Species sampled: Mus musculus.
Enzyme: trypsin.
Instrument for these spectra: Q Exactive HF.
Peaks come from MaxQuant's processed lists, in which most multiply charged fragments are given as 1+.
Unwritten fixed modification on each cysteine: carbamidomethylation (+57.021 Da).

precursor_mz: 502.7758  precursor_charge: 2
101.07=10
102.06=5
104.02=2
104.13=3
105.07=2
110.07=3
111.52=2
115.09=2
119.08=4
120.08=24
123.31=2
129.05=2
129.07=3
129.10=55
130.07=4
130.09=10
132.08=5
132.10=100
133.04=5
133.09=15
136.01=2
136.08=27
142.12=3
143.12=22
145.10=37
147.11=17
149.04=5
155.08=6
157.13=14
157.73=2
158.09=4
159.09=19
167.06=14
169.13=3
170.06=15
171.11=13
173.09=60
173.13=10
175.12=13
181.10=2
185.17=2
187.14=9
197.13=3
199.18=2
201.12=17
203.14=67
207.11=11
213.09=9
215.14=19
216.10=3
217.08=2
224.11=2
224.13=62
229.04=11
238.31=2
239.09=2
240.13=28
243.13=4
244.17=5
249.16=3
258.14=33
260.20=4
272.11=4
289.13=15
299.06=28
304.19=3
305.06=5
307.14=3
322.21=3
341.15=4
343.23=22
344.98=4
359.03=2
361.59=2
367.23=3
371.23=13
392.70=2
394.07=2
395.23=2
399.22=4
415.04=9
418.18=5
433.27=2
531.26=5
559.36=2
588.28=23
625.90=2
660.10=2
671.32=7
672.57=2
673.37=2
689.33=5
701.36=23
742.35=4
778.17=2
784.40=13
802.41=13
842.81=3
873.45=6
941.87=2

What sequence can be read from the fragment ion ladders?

A neutral mass of 1003.537 Da follows from the precursor at m/z 502.7758 with charge 2+.

y ladder, starting at 19.018 for water plus a proton, read from the C-terminus:
y1 132.10: +113.08 = L/I
y2 203.14: +71.04 = A
y3 304.19: +101.05 = T
Last y ion to MH+: 700.35 = an unresolved gap

For the b series, read from the N-terminus and start from a proton (1.007):
b2 289.13: +288.12 = a gap that may be C(+57.02) + K (this step gives no order)
b3 418.18: +129.05 = E
b4 531.26: +113.08 = L/I
b5 588.28: +57.02 = G
b6 701.36: +113.08 = L/I
b7 802.41: +101.05 = T
b8 873.45: +71.04 = A
Gap between the last b ion and the whole peptide (MH+, less water): 113.08 = L/I

Sequence with mass gaps: [gap 288.12]ELGLTAL. Leu and Ile weigh the same, so both are written L.

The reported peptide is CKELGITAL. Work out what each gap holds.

- C(cam)K: calculated 288.126, observed 288.12
Total: 1003.537 Da calculated, 1003.537 Da from the precursor.

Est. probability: 0.98
Labelled peaks: 132.10 [y1], 203.14 [y2], 304.19 [y3], 289.13 [b2], 418.18 [b3], 531.26 [b4], 588.28 [b5], 701.36 [b6], 802.41 [b7], 873.45 [b8], 272.11 [b2-17], 784.40 [b7-18], 392.70 [b7-18^2], 133.04 [a1], 673.37 [a6], 371.23 [internal KEL], 102.06 [imm E]